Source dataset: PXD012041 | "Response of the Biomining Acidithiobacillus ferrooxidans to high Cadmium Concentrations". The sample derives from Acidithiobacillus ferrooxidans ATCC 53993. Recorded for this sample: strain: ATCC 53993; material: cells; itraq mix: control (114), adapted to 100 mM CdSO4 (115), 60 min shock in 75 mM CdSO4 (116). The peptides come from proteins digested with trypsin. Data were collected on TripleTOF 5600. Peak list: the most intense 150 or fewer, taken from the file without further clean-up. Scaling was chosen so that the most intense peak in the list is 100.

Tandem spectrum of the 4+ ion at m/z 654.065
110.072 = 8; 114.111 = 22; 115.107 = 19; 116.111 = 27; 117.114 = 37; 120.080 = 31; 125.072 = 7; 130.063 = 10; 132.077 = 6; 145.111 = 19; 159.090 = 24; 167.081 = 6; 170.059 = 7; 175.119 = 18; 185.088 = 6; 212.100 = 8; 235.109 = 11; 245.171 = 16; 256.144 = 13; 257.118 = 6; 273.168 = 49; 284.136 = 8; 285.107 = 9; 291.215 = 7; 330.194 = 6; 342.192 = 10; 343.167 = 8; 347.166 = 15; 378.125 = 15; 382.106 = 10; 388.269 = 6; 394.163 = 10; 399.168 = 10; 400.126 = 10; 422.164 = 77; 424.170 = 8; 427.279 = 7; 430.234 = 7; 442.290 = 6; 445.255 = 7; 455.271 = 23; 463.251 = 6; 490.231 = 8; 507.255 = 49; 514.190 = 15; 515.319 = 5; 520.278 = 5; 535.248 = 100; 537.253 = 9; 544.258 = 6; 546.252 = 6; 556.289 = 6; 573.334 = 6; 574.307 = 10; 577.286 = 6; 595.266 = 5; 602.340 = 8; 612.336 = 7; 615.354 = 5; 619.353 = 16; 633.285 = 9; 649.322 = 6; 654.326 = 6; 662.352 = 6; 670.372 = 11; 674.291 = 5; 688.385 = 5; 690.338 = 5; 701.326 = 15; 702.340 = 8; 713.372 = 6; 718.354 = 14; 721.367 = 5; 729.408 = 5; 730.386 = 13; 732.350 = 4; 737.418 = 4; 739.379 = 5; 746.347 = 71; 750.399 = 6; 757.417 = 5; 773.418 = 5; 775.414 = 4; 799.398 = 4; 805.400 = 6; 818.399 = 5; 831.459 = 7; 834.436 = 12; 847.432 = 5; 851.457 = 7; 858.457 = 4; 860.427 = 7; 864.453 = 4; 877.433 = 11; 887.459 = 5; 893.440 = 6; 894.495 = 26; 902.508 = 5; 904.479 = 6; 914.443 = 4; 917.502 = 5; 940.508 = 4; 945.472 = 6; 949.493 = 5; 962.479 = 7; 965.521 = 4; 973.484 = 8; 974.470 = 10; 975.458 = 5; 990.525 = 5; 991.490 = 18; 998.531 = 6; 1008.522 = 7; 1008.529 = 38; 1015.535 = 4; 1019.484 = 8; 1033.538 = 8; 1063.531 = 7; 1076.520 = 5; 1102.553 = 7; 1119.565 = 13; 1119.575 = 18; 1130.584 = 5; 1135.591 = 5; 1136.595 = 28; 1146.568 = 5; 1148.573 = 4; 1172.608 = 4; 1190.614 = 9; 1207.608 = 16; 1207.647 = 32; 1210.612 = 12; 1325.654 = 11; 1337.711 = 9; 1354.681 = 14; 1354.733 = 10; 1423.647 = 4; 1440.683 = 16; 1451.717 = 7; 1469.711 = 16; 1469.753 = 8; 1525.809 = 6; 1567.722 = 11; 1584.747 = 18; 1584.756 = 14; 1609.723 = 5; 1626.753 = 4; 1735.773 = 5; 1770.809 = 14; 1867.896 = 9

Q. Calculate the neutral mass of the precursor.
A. With 1.00728 as the proton mass, (m/z − 1.00728) × 4 = 2612.231 Da.

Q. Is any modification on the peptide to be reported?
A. Yes, namely an iTRAQ 4-plex tag on the N-terminus, methylthio (MMTS) blocking on C2 and an iTRAQ 4-plex tag on K16.

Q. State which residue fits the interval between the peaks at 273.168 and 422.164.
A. A residue mass of 148.997, that of cysteine (C) with methylthio (MMTS) blocking, matches the observed gap of 148.996.

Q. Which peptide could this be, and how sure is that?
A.
  (itraq4)-QC(mmts)LPNPWDDFAQNFQK(itraq4)GDR (prob. 99%)

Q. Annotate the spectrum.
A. y1 (175.119), y3 (347.166), y4 (619.353), y6 (894.495), y7 (1008.529), y8 (1136.595), y9 (1207.647), y10 (1354.681), y11 (1469.711), y12 (1584.756), y13 (1770.809), y14 (1867.896), b1 (273.168), b2 (422.164), b3 (535.248), b5 (746.347), y4-NH3 (602.340), y5-H2O (729.408), y5-NH3 (730.386), y7-H2O (990.525), y7-NH3 (991.490), y8-NH3 (1119.565), y9-NH3 (1190.614), y11-H2O (1451.717), y12-NH3 (1567.722), a1 (245.171), a2 (394.163), a3 (507.255), internal PWD (399.168), internal K(itraq4)GD (445.255), internal PWDD (514.190), imm(F) (120.080), imm(W) (159.090), cleaved tag (145.111), reporter (114.111), reporter (115.107), reporter (116.111), reporter (117.114)

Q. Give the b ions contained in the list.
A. b1, b2, b3 and b5.

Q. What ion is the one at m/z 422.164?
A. m/z 422.164 is assigned as b2, that is, the first 2 residues (QC), charge 1+.